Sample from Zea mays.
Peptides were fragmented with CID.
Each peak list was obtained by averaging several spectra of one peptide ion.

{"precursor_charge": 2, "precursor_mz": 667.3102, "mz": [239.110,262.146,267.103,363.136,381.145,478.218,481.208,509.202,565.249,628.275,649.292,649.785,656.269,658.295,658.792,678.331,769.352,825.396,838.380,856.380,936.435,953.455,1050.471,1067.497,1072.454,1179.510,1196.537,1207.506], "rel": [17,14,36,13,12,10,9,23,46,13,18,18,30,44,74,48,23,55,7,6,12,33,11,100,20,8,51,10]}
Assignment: HENQFLSSESR
Conf.: 99%
Alternative assignments: none
Chemical formula: C55H84N18O21
Calculated mass: 1332.6058 Da
Explained intensity: 94%
Bonds covered: 8 of 10
Order not shown by the fragments: S8-E9, S10-R11
Fragment ions:
- 262.146: y2 +SR
- 478.218: y4 +SE
- 565.249: y5 +S
- 678.331: y6 +L
- 825.396: y7 +F
- 953.455: y8 +Q
- 1067.497: y9 +N
- 1196.537: y10 +E
- 267.103: b2 +HE
- 381.145: b3 +N
- 509.202: b4 +Q
- 656.269: b5 +F
- 769.352: b6 +L
- 856.380: b7 +S
- 1072.454: b9 +SE
- 936.435: y8-NH3
- 1050.471: y9-NH3
- 1179.510: y10-NH3
- 363.136: b3-H2O
- 838.380: b7-H2O
- 239.110: a2
- 481.208: a4
- 628.275: a5
- 658.295: precursor-H2O++
- 658.792: precursor-NH3++